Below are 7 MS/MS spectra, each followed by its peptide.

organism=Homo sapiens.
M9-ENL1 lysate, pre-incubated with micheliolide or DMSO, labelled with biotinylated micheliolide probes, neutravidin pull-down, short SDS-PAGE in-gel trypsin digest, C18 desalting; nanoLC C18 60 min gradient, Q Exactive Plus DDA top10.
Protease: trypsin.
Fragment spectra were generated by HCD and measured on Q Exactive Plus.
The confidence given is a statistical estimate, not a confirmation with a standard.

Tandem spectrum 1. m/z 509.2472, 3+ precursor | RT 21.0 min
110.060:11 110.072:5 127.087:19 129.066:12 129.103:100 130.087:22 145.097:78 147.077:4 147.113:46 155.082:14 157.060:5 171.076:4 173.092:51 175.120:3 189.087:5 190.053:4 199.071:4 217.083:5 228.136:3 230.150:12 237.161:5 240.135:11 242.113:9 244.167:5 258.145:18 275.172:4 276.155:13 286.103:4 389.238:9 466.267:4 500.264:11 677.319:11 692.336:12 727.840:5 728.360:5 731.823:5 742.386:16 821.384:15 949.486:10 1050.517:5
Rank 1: ATSSETKESTDIEK
Estimated confidence: secure, 99%
Close rivals: none close
Modifications: none; Order not shown by the fragments: S3-E5, S9-D11
Identified fragments: 147.113 -> y1 | 276.155 -> y2 | 389.238 -> y3 | 692.336 -> y6 | 821.384 -> y7 | 949.486 -> y8 | 1050.517 -> y9 | 677.319 -> y12²⁺ | 727.840 -> y13²⁺ | 173.092 -> b2 | 129.103 -> y1-H2O | 130.087 -> y1-NH3 | 258.145 -> y2-H2O | 155.082 -> b2-H2O | 242.113 -> b3-H2O | 145.097 -> a2 | 171.076 -> TS-H2O internal | 189.087 -> TS internal | 199.071 -> SE-H2O internal | 217.083 -> SE internal | 230.150 -> TK internal

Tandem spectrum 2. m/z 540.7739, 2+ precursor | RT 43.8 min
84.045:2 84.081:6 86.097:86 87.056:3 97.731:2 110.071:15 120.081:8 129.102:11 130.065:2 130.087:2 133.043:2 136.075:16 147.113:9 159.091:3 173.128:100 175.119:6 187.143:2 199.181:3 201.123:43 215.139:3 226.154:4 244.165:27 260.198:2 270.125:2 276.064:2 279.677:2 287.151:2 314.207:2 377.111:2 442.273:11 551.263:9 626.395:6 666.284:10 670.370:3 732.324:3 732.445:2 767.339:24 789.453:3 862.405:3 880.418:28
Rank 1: SLLTDC(+57.02)FPK
Estimated confidence: secure, 99%
Close rivals: none close
Modifications: carbamidomethylation on C6; Order not shown by the fragments: S1-L2, C6-F7
Identified fragments: 147.113 -> y1 | 244.165 -> y2 | 551.263 -> y4 | 666.284 -> y5 | 767.339 -> y6 | 880.418 -> y7 | 201.123 -> b2 | 314.207 -> b3 | 129.102 -> y1-H2O | 130.087 -> y1-NH3 | 226.154 -> y2-H2O | 862.405 -> y7-H2O | 173.128 -> a2 | 187.143 -> LT-CO internal | 215.139 -> LT internal | 276.064 -> DC(+57.02) internal | 377.111 -> TDC(+57.02) internal | 84.081 -> Imm-K-NH3 | 86.097 -> Imm-L/I | 120.081 -> Imm-F | 133.043 -> Imm-C(cam)

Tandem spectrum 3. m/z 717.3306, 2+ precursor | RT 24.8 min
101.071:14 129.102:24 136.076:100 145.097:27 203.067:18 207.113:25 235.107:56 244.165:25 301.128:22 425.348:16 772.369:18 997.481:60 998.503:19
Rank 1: YADSPGASSPEQPK
Estimated confidence: probable, 90%
Close rivals: none close
Modifications: none; Order not shown by the fragments: Y1-A2, D3-S4, P5-A7, S8-Q12, P13-K14
Identified fragments: 244.165 -> y2 | 772.369 -> y7 | 997.481 -> y10 | 235.107 -> b2 | 129.102 -> y1-H2O | 207.113 -> a2 | 203.067 -> DS internal | 101.071 -> Imm-Q | 136.076 -> Imm-Y

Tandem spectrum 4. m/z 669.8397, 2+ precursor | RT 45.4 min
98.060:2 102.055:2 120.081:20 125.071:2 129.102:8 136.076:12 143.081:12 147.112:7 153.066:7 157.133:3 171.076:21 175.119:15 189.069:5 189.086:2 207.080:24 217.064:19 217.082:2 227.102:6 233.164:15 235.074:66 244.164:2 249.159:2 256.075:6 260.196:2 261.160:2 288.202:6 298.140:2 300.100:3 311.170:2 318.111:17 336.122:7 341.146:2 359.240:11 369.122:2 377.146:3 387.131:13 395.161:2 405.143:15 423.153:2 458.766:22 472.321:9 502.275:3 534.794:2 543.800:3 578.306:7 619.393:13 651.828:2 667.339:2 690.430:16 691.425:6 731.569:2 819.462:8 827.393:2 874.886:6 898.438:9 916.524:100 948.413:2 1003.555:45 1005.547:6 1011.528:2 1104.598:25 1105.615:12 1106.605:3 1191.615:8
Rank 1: M(+15.99)STSPEAFLALR
Estimated confidence: secure, 99%
Close rivals: none close
Modifications: oxidation on M1; Order not shown by the fragments: M1-S2
Identified fragments: 175.119 -> y1 | 288.202 -> y2 | 359.240 -> y3 | 472.321 -> y4 | 619.393 -> y5 | 690.430 -> y6 | 819.462 -> y7 | 916.524 -> y8 | 458.766 -> y8²⁺ | 1003.555 -> y9 | 502.275 -> y9²⁺ | 1104.598 -> y10 | 235.074 -> b2 | 336.122 -> b3 | 423.153 -> b4 | 543.800 -> y10-H2O²⁺ | 171.076 -> b2-CH4SO | 217.064 -> b2-H2O | 318.111 -> b3-H2O | 405.143 -> b4-H2O | 207.080 -> a2 | 395.161 -> a4 | 189.086 -> ST internal | 227.102 -> PE internal | 233.164 -> FL-CO internal | 261.160 -> FL internal | 298.140 -> PEA internal | 102.055 -> Imm-E | 120.081 -> Imm-F

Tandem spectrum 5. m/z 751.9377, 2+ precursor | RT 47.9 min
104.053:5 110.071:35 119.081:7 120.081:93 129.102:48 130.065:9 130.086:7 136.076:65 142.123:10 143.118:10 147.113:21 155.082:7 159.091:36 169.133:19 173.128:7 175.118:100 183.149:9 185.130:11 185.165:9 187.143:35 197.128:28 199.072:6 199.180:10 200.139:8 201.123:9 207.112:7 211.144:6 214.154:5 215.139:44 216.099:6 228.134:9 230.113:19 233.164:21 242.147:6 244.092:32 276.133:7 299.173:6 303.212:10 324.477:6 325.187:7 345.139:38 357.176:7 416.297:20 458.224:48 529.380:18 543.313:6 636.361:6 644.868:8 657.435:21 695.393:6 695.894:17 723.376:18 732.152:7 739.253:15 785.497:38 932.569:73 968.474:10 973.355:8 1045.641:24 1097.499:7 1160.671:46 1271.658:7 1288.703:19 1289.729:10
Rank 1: ITQDIFQQLLKR
Estimated confidence: secure, 99%
Close rivals: none close
Modifications: none; Order not shown by the fragments: none
Identified fragments: 175.118 -> y1 | 303.212 -> y2 | 416.297 -> y3 | 529.380 -> y4 | 657.435 -> y5 | 785.497 -> y6 | 932.569 -> y7 | 1045.641 -> y8 | 1160.671 -> y9 | 644.868 -> y10²⁺ | 695.393 -> y11²⁺ | 215.139 -> b2 | 458.224 -> b4 | 636.361 -> y10-NH3²⁺ | 197.128 -> b2-H2O | 325.187 -> b3-H2O | 187.143 -> a2 | 214.154 -> QL-CO internal | 216.099 -> QD-CO internal | 230.113 -> TQ internal | 242.147 -> QL internal | 244.092 -> QD internal | 276.133 -> FQ internal | 345.139 -> TQD internal | 357.176 -> QDI internal | 120.081 -> Imm-F

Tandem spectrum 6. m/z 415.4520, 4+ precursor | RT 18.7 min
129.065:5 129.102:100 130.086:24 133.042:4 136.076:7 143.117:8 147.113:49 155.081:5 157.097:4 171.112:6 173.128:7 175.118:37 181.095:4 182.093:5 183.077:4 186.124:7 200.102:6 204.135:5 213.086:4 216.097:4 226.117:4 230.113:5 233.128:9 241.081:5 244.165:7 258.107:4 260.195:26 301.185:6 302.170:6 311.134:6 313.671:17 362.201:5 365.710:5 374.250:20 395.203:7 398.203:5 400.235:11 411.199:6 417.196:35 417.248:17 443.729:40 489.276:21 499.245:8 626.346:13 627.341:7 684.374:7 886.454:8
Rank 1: QAQTSQEPYHDKAR
Estimated confidence: secure, 99%
Close rivals: none close
Modifications: none; Order not shown by the fragments: Q1-A2, Q3-E7, K12-A13
Identified fragments: 175.118 -> y1 | 374.250 -> y3 | 489.276 -> y4 | 313.671 -> y5²⁺ | 395.203 -> y6²⁺ | 886.454 -> y7 | 443.729 -> y7²⁺ | 200.102 -> b2 | 499.245 -> y8-H2O²⁺ | 182.093 -> b2-H2O | 183.077 -> b2-NH3 | 311.134 -> b3-NH3 | 411.199 -> precursor-NH3⁴⁺ | 136.076 -> Imm-Y

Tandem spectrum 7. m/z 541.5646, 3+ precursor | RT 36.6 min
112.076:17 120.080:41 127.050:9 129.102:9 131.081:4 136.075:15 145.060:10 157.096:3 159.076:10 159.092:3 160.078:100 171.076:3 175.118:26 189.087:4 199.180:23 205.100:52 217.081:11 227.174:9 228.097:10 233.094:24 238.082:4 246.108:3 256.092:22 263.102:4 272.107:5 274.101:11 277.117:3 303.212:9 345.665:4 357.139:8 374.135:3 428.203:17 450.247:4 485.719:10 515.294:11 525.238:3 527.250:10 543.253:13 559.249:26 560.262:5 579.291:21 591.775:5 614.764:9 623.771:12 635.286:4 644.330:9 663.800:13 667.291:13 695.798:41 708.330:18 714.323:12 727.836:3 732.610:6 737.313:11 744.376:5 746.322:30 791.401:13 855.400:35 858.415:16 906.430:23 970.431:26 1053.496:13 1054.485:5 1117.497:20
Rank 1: MTGSEFDFEEM(+15.99)KR
Estimated confidence: secure, 99%
Close rivals: none close
Modifications: oxidation on M11; Order not shown by the fragments: none
Identified fragments: 175.118 -> y1 | 303.212 -> y2 | 450.247 -> y3 | 579.291 -> y4 | 708.330 -> y5 | 855.400 -> y6 | 428.203 -> y6²⁺ | 970.431 -> y7 | 485.719 -> y7²⁺ | 1117.497 -> y8 | 559.249 -> y8²⁺ | 623.771 -> y9²⁺ | 667.291 -> y10²⁺ | 695.798 -> y11²⁺ | 746.322 -> y12²⁺ | 233.094 -> b2 | 515.294 -> y4-CH4SO | 644.330 -> y5-CH4SO | 345.665 -> y5-H2O²⁺ | 791.401 -> y6-CH4SO | 906.430 -> y7-CH4SO | 1053.496 -> y8-CH4SO | 527.250 -> y8-CH4SO²⁺ | 591.775 -> y9-CH4SO²⁺ | 614.764 -> y9-H2O²⁺ | 635.286 -> y10-CH4SO²⁺ | 663.800 -> y11-CH4SO²⁺ | 714.323 -> y12-CH4SO²⁺ | 737.313 -> y12-H2O²⁺ | 272.107 -> b3-H2O | 205.100 -> a2 | 127.050 -> GS-H2O internal | 131.081 -> TG-CO internal | 145.060 -> GS internal | 159.076 -> TG internal | 189.087 -> SE-CO internal | 217.081 -> SE internal | 228.097 -> TGS-H2O internal | 246.108 -> TGS internal | 256.092 -> GSE-H2O internal | 263.102 -> FD internal | 274.101 -> GSE internal | 277.117 -> EF internal | 120.080 -> Imm-F